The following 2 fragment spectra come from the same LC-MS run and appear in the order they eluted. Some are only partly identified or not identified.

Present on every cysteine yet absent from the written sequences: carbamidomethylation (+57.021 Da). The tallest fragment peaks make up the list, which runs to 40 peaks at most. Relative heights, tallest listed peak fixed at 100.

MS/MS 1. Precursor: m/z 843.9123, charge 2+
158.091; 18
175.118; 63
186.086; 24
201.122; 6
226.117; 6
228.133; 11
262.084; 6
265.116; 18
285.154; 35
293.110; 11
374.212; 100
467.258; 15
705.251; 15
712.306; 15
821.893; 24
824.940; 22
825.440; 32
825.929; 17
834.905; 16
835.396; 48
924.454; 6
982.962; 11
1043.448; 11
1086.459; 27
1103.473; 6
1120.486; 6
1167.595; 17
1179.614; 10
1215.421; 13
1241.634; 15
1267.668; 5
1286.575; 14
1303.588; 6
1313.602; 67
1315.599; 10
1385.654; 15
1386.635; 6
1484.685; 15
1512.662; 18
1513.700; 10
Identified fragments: {"175.118": "y1 +R", "374.212": "y3 +AQ", "1103.473": "y9", "1303.588": "y11 +TV", "186.086": "b2 +NA", "285.154": "b3 +V", "1313.602": "b12", "1086.459": "y9-NH3", "1286.575": "y11-NH3", "467.258": "b5-H2O", "158.091": "a2", "834.905": "precursor-H2O++", "835.396": "precursor-NH3++", "201.122": "VT internal"}
Peptide call: NAVVTVPAYFNDAQR with a sodium ion in place of a proton (+21.982 Da) (unlocalised)
Est. probability: 40%

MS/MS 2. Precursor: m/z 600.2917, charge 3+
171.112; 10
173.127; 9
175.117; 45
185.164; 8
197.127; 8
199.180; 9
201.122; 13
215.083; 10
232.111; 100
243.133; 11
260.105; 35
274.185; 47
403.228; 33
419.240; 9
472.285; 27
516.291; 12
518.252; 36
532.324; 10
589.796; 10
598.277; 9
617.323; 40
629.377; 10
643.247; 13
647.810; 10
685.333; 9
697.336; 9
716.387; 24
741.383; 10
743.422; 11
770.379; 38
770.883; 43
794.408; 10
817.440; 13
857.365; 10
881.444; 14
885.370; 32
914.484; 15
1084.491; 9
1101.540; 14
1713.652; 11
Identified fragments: {"175.117": "y1 +R", "274.185": "y2 +V", "403.228": "y3 +E", "518.252": "y4 +D", "617.323": "y5 +V", "716.387": "y6 +V", "817.440": "y7 +T", "914.484": "y8 +P", "589.796": "y10++ +LE(na)", "770.379": "y13++ +FVD", "260.105": "b2 +CV", "885.370": "b7", "232.111": "a2", "173.127": "TV-CO internal", "201.122": "TV internal", "770.883": "y13++ isotope"}
Peptide call: CVFVDLEPTVVDEVR, carrying a sodium ion in place of a proton (+21.982 Da) at an undetermined site
Est. probability: 90%

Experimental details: The digest was prepared with trypsin. Instrument | Q Exactive.